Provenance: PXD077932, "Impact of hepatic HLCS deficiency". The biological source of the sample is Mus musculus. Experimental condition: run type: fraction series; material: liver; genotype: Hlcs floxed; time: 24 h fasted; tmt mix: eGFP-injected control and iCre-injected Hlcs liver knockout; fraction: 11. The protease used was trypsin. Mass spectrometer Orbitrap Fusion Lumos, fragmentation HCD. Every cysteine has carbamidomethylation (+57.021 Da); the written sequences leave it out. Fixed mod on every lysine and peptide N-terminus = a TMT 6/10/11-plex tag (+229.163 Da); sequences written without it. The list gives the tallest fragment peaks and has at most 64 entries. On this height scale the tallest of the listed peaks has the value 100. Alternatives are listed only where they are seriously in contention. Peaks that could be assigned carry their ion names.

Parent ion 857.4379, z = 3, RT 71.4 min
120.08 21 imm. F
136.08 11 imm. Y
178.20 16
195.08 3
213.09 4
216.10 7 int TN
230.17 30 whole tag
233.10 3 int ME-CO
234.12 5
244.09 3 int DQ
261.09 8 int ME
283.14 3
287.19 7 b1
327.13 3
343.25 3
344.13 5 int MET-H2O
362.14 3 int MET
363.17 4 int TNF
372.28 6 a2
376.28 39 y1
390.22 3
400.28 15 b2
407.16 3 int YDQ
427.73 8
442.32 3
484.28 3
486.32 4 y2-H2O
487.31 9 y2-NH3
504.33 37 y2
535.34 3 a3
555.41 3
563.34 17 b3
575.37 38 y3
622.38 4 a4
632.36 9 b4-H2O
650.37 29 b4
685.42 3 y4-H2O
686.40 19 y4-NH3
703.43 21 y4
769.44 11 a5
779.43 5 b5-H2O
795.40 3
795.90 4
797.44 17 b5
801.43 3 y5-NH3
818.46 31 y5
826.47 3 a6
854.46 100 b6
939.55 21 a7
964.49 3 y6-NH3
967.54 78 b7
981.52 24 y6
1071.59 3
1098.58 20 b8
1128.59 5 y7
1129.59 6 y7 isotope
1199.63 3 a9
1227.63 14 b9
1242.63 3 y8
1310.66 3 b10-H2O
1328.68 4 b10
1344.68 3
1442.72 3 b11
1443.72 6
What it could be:
- GIYSFGLMETNFYDQAQK 99%
PTMs: only the fixed ones
Precursor error: -0.4 ppm
Precursor neutral mass: 2569.292 Da